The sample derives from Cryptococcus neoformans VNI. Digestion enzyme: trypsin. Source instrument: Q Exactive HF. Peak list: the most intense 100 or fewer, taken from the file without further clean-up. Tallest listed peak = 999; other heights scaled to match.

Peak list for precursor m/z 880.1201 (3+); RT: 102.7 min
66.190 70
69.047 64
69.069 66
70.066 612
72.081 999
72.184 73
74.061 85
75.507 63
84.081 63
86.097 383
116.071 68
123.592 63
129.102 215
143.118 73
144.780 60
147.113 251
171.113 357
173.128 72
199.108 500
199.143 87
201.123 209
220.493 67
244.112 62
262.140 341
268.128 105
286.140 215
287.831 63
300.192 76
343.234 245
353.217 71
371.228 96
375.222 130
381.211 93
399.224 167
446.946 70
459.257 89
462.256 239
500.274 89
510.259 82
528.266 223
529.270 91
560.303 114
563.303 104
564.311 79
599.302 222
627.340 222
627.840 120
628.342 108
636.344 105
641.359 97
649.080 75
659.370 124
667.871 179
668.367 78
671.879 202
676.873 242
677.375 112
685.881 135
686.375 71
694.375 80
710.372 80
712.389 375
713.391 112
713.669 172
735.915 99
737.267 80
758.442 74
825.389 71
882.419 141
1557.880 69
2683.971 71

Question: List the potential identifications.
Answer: PTSLEALKATGTTVVADTGDFTSIDK
Confidence in the match: 99%

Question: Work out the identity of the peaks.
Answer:
147.113 y1
74.061 y1++
262.140 y2
375.222 y3
462.256 y4
563.303 y5
710.372 y6
882.419 y8
199.108 b2
286.140 b3
399.224 b4
528.266 b5
599.302 b6
712.389 b7
636.344 b13++
685.881 b14++
129.102 y1-H2O
268.128 b3-H2O
381.211 b4-H2O
510.259 b5-H2O
694.375 b7-H2O
627.340 b13-H2O++
676.873 b14-H2O++
171.113 a2
371.228 a4
500.274 a5
173.128 internal SL-CO
199.143 internal VV
201.123 internal SL
300.192 internal TVV
70.066 imm. P
72.081 imm. V
84.081 imm. K-NH3
86.097 imm. L/I
529.270 b5 13C
564.311 y5 13C
627.840 b13-H2O++ 13C
628.342 b13-H2O++ 13C2
677.375 b14-H2O++ 13C
713.391 b7 13C

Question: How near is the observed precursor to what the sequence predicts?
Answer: The calculated m/z comes out at 880.1201, for an error of 0.0 ppm.